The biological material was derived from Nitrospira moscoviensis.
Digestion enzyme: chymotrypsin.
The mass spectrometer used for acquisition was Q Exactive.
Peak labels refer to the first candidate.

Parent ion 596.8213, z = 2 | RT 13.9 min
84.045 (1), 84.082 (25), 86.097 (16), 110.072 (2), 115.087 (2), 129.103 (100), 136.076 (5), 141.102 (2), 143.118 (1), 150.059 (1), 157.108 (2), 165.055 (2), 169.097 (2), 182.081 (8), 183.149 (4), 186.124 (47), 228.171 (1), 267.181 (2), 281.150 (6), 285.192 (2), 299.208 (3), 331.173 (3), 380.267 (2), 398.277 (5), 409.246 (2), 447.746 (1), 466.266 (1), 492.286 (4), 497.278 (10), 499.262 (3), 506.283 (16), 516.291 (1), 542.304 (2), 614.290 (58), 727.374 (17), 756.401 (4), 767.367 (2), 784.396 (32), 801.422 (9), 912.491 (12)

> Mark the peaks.
182.081 [y1], 281.150 [y2], 409.246 [y3], 466.266 [y4], 331.173 [b3], 499.262 [b5], 614.290 [b6], 727.374 [b7], 784.396 [b8], 912.491 [b9], 506.283 [b10^2+], 767.367 [b8-17], 447.746 [b9-18^2+], 497.278 [b10-18^2+], 756.401 [a8], 141.102 [internal PA-28], 169.097 [internal PA], 186.124 [internal GK], 228.171 [internal KV], 285.192 [internal GKV], 299.208 [internal IGK], 398.277 [internal IGKV], 84.082 [imm(K-17)], 86.097 [imm(L/I)], 136.076 [imm(Y)]

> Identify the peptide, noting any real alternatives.
RSSPADIGKVY
Confidence in the match: secure, 99%
Lower-ranked matches: n/a